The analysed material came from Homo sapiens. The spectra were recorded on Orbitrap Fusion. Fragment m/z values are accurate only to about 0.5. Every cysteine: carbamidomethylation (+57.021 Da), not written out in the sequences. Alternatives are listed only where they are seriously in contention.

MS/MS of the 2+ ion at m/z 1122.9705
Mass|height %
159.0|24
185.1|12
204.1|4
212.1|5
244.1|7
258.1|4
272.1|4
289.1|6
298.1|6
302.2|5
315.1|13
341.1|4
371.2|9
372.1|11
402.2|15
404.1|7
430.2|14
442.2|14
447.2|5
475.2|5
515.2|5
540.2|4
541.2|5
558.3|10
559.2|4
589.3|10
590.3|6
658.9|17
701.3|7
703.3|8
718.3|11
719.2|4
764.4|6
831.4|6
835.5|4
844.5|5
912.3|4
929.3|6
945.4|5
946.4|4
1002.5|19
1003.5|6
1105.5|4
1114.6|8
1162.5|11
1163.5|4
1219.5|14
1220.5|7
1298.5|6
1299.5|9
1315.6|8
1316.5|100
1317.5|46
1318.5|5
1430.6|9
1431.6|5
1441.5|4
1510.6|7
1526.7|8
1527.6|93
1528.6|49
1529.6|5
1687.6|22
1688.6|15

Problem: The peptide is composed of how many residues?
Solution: Its length is 19 residues.

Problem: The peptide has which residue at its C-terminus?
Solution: That is arginine (R).

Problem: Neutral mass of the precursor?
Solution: The calculation (m/z − 1.00728) × 2 returns 2243.926 Da.

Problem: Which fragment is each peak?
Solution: [(185.1, "y1 +R(+10.01)"), (371.2, "y2 +W"), (442.2, "y3 +A"), (589.3, "y4 +F"), (703.3, "y5 +N"), (831.4, "y6 +Q"), (945.4, "y7 +N"), (1002.5, "y8 +G"), (1162.5, "y9 +C"), (1219.5, "y10 +G"), (1316.5, "y11 +P"), (658.9, "y11 2+"), (1430.6, "y12 +N"), (1527.6, "y13 +P"), (764.4, "y13 2+"), (1687.6, "y14 +C"), (844.5, "y14 2+"), (244.1, "b3 +AGD"), (430.2, "b4 +W"), (558.3, "b5 +Q"), (718.3, "b6 +C"), (929.3, "b8 +PN"), (1298.5, "y11-H2O"), (1299.5, "y11-NH3"), (1510.6, "y13-NH3"), (540.2, "b5-H2O"), (541.2, "b5-NH3"), (701.3, "b6-NH3"), (912.3, "b8-NH3"), (402.2, "a4"), (159.0, "imm(W)"), (559.2, "b5 M+1"), (719.2, "b6 M+1"), (946.4, "y7 M+1"), (1003.5, "y8 M+1"), (1163.5, "y9 M+1"), (1220.5, "y10 M+1"), (1317.5, "y11 M+1"), (1431.6, "y12 M+1"), (1528.6, "y13 M+1"), (1688.6, "y14 M+1")]

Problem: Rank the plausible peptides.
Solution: AGDWQCPNPGCGNQNFAWR(+10.01) - very high

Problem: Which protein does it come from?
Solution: RNA-binding protein EWS (EWSR1, Q01844), residues 519 to 537.